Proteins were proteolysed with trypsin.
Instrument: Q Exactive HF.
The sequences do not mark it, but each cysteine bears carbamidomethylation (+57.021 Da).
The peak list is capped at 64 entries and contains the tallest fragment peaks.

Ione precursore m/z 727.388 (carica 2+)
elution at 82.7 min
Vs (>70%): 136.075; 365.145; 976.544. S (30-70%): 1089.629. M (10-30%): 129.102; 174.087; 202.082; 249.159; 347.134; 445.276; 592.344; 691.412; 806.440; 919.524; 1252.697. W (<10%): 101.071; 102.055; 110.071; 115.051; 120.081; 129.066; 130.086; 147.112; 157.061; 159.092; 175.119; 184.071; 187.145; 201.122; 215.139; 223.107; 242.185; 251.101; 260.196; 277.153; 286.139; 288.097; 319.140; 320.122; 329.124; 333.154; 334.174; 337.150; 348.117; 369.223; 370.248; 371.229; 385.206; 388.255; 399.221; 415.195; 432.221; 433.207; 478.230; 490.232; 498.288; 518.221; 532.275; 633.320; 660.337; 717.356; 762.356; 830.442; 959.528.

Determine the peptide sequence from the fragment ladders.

The precursor sits at m/z 727.388 with charge 2+, so the neutral mass is 1452.761 Da.

y series, read from the C-terminus, starting from water plus a proton (19.018):
y1 147.112: +128.094 = K
y2 260.196: +113.084 = L/I
y3 388.255: +128.059 = Q
y4 445.276: +57.021 = G
y5 592.344: +147.068 = F
y6 691.412: +99.068 = V
y7 806.440: +115.028 = D
y8 919.524: +113.084 = L/I
y9 976.544: +57.020 = G
y10 1089.629: +113.085 = L/I
y11 1252.697: +163.068 = Y
Between the last y ion and the whole peptide (MH+): 201.07 = possibly N + S (order not shown)

Take a proton (1.007) as the start and read the b series from the N-terminus:
b2 202.082: +201.075 = possibly N + S (order not shown)
b3 365.145: +163.063 = Y
b4 478.230: +113.085 = L/I

Together the steps give <gap 201.075>YLGLDVFGQLK, with each open stretch written as its mass. Mass does not tell L from I, so L stands for either.

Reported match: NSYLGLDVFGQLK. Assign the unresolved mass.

NS weighs 201.075, for the gap of 201.075.
Calculated mass 1452.761 Da; observed 1452.761 Da.

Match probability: 99%
Peak identities: Imm-Q 101.071, Imm-F 120.081, y1-H2O 129.102, y1-NH3 130.086, Imm-Y 136.075, y1 147.112, a2 174.087, b2-H2O 184.071, b2 202.082, internal SY-CO 223.107, y2-H2O 242.185, internal YL-CO 249.159, internal SY 251.101, y2 260.196, internal YL 277.153, internal GLD 286.139, internal FGQ 333.154, internal YLG 334.174, a3 337.150, b3-H2O 347.134, b3-NH3 348.117, b3 365.145, y3-NH3 371.229, internal GLDV 385.206, y3 388.255, internal LGLD 399.221, internal VFGQ 432.221, y4 445.276, b4 478.230, b5-NH3 518.221, y5 592.344, y6 691.412, y7 806.440, y8 919.524, y9 976.544, y10 1089.629, y11 1252.697